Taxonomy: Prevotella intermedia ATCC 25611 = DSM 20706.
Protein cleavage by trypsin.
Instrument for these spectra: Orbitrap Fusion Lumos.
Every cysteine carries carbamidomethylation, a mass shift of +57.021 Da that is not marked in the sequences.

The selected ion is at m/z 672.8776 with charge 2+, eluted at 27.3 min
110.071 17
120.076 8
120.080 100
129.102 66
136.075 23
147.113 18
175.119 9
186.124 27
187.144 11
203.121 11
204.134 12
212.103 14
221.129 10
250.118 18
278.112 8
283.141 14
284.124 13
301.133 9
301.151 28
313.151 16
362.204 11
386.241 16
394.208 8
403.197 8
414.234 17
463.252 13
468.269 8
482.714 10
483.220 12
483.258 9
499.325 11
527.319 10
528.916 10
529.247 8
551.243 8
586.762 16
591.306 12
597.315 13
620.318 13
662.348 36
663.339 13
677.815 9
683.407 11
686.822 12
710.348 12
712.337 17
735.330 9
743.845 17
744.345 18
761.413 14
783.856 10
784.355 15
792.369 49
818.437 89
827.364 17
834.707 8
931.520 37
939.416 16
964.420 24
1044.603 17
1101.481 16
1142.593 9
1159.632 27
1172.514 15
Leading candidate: GKDILGVAQTGTGK
Probability: 0.99
Alternatives: none
PTMs: none
Chemical formula: C57H101N17O20
Monoisotopic mass: 1343.7409 Da
Bonds covered: 11 of 13
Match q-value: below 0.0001
Precursor neutral mass: 1343.741 Da
Stretches of unproven order: G1-K2, G11-T12
Ions assigned: y1-18 129.102 | y1 147.113 | b2 186.124 | y2 204.134 | b3-18 283.141 | b3-17 284.124 | b3 301.151 | y4 362.204 | a4 386.241 | b4 414.234 | y5 463.252 | a5 499.325 | b5 527.319 | y6 591.306 | y7 662.348 | b7 683.407 | y8 761.413 | y9 818.437 | y10 931.520 | y11 1044.603 | y12 1159.632